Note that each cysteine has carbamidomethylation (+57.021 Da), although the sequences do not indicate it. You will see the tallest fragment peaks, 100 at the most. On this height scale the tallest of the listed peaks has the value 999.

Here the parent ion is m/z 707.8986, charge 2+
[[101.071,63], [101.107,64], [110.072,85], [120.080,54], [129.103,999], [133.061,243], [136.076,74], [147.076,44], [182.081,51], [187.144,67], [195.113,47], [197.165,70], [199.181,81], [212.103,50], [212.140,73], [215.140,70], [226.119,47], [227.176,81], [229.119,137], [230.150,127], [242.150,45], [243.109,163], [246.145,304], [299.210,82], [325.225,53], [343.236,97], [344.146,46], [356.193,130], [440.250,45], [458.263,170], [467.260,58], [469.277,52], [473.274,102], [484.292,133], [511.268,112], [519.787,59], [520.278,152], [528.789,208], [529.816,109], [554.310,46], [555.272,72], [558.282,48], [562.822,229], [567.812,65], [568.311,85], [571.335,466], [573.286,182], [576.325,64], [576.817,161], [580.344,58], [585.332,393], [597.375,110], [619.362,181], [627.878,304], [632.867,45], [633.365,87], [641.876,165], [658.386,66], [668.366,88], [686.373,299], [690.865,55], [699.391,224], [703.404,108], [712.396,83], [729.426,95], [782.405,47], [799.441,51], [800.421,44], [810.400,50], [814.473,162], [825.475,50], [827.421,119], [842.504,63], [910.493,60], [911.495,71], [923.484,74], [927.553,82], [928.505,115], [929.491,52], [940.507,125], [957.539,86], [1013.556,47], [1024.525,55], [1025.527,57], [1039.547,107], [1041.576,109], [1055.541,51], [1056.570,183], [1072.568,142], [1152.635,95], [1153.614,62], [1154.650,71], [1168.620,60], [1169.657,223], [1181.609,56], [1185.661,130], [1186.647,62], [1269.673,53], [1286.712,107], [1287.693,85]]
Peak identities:
| m/z | ion |
|---|---|
| 101.071 | immonium Q |
| 101.107 | a1 |
| 133.061 | y1 |
| 187.144 | int TI-CO |
| 199.181 | int IL-CO |
| 212.140 | b2-H2O |
| 215.140 | int TI |
| 227.176 | int IL |
| 229.119 | y2-NH3 |
| 230.150 | b2 |
| 242.150 | int QI |
| 243.109 | int NQ |
| 246.145 | y2 |
| 325.225 | b3-H2O |
| 343.236 | b3 |
| 344.146 | int IDD |
| 356.193 | int NQI |
| 440.250 | b4-H2O |
| 458.263 | b4 |
| 469.277 | y4-H2O |
| 484.292 | int LKNQ |
| 519.787 | b9-H2O²⁺ |
| 520.278 | b9-NH3²⁺ |
| 528.789 | b9²⁺ |
| 555.272 | b5-H2O |
| 573.286 | b5 |
| 576.325 | b10-H2O²⁺ |
| 576.817 | b10-NH3²⁺ |
| 585.332 | b10²⁺ |
| 632.867 | b11-H2O²⁺ |
| 633.365 | b11-NH3²⁺ |
| 641.876 | b11²⁺ |
| 668.366 | b6-H2O |
| 686.373 | b6 |
| 699.391 | parent-NH3²⁺ |
| 712.396 | y6-NH3 |
| 729.426 | y6 |
| 814.473 | b7 |
| 825.475 | y7-NH3 |
| 842.504 | y7 |
| 910.493 | b8-H2O |
| 911.495 | b8-NH3 |
| 928.505 | b8 |
| 940.507 | y8-NH3 |
| 957.539 | y8 |
| 1039.547 | b9-NH3 |
| 1055.541 | y9-NH3 |
| 1056.570 | b9 |
| 1072.568 | y9 |
| 1152.635 | b10-NH3 |
| 1168.620 | y10-NH3 |
| 1169.657 | b10 |
| 1185.661 | y10 |
| 1269.673 | y11-NH3 |
| 1286.712 | y11 |
Best hit: KTIDDLKNQILN
Est. probability: 99%
Calculated mass: 1413.7827 Da
Error: -0.1 ppm
Explained intensity: 57%
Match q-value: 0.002
Peptide ends: one end was not made by the enzyme

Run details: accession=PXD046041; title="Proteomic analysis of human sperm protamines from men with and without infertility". The origin of the sample is Homo sapiens. The digesting enzyme was chymotrypsin. Tandem mass spectra were obtained on Orbitrap Fusion Lumos.